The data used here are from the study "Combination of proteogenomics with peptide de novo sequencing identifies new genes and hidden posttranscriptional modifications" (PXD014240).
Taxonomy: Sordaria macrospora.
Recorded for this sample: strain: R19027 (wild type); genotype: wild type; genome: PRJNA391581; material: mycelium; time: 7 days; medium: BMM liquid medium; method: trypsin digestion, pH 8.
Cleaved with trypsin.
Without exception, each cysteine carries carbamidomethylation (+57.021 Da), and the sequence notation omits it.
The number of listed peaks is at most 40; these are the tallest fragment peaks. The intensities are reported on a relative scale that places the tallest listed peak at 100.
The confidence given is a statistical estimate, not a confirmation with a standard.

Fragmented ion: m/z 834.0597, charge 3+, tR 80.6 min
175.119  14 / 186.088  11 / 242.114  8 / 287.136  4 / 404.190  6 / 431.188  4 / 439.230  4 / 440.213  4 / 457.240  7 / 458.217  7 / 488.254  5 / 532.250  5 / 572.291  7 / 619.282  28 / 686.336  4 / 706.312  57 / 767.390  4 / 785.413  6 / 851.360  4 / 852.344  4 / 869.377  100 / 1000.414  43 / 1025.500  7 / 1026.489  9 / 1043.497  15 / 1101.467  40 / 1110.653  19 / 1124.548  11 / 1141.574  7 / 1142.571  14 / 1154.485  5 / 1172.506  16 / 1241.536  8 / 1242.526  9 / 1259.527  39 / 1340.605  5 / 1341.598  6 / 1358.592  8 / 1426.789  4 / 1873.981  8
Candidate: GQTGITNIEEVVSATMYSSQNDR
Estimated probability: 99%
Formula: C102H166N30O41S
Calculated mass: 2499.1547 Da
Precursor error: +1.0 ppm
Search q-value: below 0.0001
From protein: Exosome complex component N-terminal domain-containing protein (SMACR_06183, A0A8S8ZRE4)
Organism: Sordaria macrospora
Fragment assignments:
175.12 → y1
404.19 → y3
532.25 → y4
619.28 → y5
706.31 → y6
869.38 → y7
1000.41 → y8
1101.47 → y9
1172.51 → y10
1259.53 → y11
1358.59 → y12
186.09 → b2
287.14 → b3
457.24 → b5
785.41 → b8
1043.50 → b10
1142.57 → b11
851.36 → y7-H2O
852.34 → y7-NH3
1154.49 → y10-H2O
1241.54 → y11-H2O
1340.61 → y12-H2O
439.23 → b5-H2O
440.21 → b5-NH3
1025.50 → b10-H2O
1026.49 → b10-NH3
1124.55 → b11-H2O
1341.60 → y12-H2O isotope